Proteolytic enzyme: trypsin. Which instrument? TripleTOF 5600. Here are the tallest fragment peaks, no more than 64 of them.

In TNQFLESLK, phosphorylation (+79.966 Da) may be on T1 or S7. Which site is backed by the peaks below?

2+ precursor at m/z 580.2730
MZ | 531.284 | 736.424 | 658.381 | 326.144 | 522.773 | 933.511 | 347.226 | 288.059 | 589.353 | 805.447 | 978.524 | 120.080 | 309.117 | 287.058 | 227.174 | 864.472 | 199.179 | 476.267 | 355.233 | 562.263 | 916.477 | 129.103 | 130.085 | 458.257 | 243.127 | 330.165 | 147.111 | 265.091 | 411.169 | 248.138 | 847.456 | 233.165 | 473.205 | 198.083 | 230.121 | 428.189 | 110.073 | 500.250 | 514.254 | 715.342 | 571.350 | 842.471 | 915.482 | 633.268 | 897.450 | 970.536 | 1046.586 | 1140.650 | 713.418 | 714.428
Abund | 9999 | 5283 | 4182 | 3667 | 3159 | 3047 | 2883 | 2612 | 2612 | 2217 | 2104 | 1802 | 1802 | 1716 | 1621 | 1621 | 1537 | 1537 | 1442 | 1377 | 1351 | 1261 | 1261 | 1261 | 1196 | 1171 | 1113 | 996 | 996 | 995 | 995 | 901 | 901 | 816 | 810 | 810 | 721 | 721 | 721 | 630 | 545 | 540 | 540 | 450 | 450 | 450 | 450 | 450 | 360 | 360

T1 fits y3 at 347.226, y5 at 589.353 and y6 at 736.424; the alternative, S7, fails to. Site: T1. Peptide: T[Phospho]NQFLESLK.

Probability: 99%
Marked peaks: 531.284 precursor-H3PO4++, 736.424 y6, 326.144 b3-H3PO4, 347.226 y3, 589.353 y5, 978.524 y8, 120.080 immonium F, 864.472 y7, 476.267 y4, 129.103 y1-H2O, 130.085 y1-NH3, 458.257 y4-H2O, 330.165 int. LES, 147.111 y1, 847.456 y7-NH3, 473.205 b4-H3PO4, 198.083 b2-H3PO4, 230.121 y4-NH3++, 715.342 b6-H3PO4, 571.350 y5-H2O